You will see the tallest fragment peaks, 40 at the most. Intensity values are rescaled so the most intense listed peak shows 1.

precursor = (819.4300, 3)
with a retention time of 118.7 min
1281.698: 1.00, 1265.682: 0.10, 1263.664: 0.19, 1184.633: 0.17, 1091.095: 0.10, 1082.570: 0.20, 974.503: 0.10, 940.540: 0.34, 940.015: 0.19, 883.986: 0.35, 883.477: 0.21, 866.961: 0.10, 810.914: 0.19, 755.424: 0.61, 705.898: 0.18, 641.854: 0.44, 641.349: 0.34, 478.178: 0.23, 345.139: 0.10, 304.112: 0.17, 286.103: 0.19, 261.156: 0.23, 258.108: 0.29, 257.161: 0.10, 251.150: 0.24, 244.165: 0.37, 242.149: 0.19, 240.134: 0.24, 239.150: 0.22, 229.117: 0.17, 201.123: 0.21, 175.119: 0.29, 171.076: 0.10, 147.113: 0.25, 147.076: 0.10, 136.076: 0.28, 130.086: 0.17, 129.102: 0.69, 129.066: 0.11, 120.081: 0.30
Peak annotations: y11 (1281.698), y1-18 (129.102), y11^2 13C (641.854), y15^2 13C (883.986), y11^2 (641.349), immonium F (120.081), b3-18 (258.108), y1 (147.113), y2 (261.156), b5 (478.178), y15^2 (883.477), y16^2 (940.015), y11-18 (1263.664), int TSD-18 (286.103), int TSD (304.112), y1-17 (130.086), y10 (1184.633), y8 (974.503), a2 (147.076), b4-18 (345.139)
Likeliest peptide: SSTSDVLDIQKPPLSHQTFLNK picked at isotope +1
Match confidence: 90%
Could also be: none
Chemical formula: C108H175N29O36
Share of listed intensity explained: 57%
Bonds covered: 8 of 21
Protein match: Tyrosine-protein phosphatase non-receptor type 13 (PTPN13, Q12923)
Residues: 214-235
Measured neutral mass: 2455.268 Da (M+1 peak)

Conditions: This one is from Homo sapiens. The proteins were cleaved with trypsin. For these spectra the fragmentation method was HCD.